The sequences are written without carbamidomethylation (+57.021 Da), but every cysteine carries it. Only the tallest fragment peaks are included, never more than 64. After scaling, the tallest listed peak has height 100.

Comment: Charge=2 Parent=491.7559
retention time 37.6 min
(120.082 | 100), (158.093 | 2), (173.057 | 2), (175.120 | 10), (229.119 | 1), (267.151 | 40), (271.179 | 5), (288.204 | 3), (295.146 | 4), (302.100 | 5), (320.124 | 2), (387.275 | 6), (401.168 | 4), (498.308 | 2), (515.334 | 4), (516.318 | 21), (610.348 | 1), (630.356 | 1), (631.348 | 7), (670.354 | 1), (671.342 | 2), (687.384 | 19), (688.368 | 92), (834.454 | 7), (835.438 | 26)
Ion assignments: 175.120 [y1 +R] | 288.204 [y2 +L] | 387.275 [y3 +V] | 516.318 [y4 +Q[Deamidated]] | 631.348 [y5 +D] | 688.368 [y6 +G] | 835.438 [y7 +F] | 295.146 [b2 +FF] | 158.093 [y1-NH3] | 271.179 [y2-NH3] | 498.308 [y4-H2O] | 670.354 [y6-H2O] | 671.342 [y6-NH3] | 267.151 [a2] | 173.057 [internal-GD] | 229.119 [internal-Q[Deamidated]V] | 302.100 [internal-GDQ[Deamidated]] | 320.124 [internal-FGD] | 401.168 [internal-GDQ[Deamidated]V] | 120.082 [imm. F]
Likeliest peptide: FFGDQ[Deamidated]VLR
Confidence: high
Modified residues: deamidation on Q5; Chemical formula: C46H67N11O13; Precursor error: +5.4 ppm; Matched intensity: 91%; Cleavages seen: 7 of 7; From protein: Carboxypeptidase A4 (CPA4, Q9UI42); Residues: 21-28; Protein's organism: Homo sapiens; Residues whose order the peaks leave open: none

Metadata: The sample analysed here came from Homo sapiens. Digest: trypsin. Precursors were fragmented using HCD.